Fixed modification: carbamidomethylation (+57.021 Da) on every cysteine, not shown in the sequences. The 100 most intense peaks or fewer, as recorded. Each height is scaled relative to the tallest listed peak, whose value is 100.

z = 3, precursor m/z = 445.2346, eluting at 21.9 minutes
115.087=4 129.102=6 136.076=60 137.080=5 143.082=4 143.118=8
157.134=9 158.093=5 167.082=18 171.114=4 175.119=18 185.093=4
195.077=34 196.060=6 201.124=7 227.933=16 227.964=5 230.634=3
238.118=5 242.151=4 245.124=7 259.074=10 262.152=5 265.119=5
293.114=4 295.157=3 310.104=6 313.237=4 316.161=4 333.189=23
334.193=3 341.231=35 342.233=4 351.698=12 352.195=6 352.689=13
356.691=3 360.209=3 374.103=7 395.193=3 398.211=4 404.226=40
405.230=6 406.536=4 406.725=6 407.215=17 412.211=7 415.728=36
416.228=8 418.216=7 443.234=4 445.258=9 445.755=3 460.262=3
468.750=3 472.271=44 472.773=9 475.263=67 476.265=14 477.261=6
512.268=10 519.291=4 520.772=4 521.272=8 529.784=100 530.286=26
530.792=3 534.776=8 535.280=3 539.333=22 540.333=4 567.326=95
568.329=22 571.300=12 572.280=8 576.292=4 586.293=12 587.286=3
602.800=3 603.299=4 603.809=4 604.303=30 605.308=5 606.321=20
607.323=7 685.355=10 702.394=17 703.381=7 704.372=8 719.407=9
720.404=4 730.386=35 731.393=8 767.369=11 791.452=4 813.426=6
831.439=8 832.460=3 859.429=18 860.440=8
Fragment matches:
y1 +R	175.119
y2 +S	262.152
y3 +A	333.189
y4 +A	404.226
y5 +A	475.263
y6 +E	604.303
y7 +Y	767.369
b3 +RLA	341.231
b5 +PE	567.326
b6 +Y	730.386
b7 +E	859.429
y1-NH3	158.093
y2-NH3	245.124
y3-NH3	316.161
y6-H2O	586.293
y6-NH3	587.286
b6-H2O^2	356.691
a3	313.237
a5	539.333
a6	702.394
a7	831.439
internal AA-CO	115.087
internal AA	143.082
internal EY-CO	265.119
internal EY	293.114
imm. Y	136.076
imm. Y M+1	137.080
y3 M+1	334.193
b3 M+1	342.233
y4 M+1	405.230
y5 M+1	476.265
a5 M+1	540.333
b5 M+1	568.329
y6 M+1	605.308
b6 M+1	731.393
b7 M+1	860.440
Suggested sequence: RLAPEYEAAASR
Est. probability: 99%
PTMs: none
Formula: C57H92N18O19
Error: +2.5 ppm
Matched intensity: 49%
Species: Heterocephalus glaber
Precursor neutral mass: 1332.682 Da
Order not shown by the fragments: R1-A3, P4-E5

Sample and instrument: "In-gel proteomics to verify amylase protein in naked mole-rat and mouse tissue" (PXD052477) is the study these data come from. Species listed for the study: Mus musculus and Heterocephalus glaber. The study asks how naked mole-rat hearts handle glycogen under anoxia and whether amylase protein is present in naked mole-rat and mouse organs. Heart, liver and brain homogenates from both species were separated by SDS-PAGE, and bands in the expected amylase size ranges were excised and analysed by proteomics to verify amylase. Sample details: extract: in-gel tryptic digest. The protease used was trypsin. Measured on Orbitrap Exploris 480 (HCD).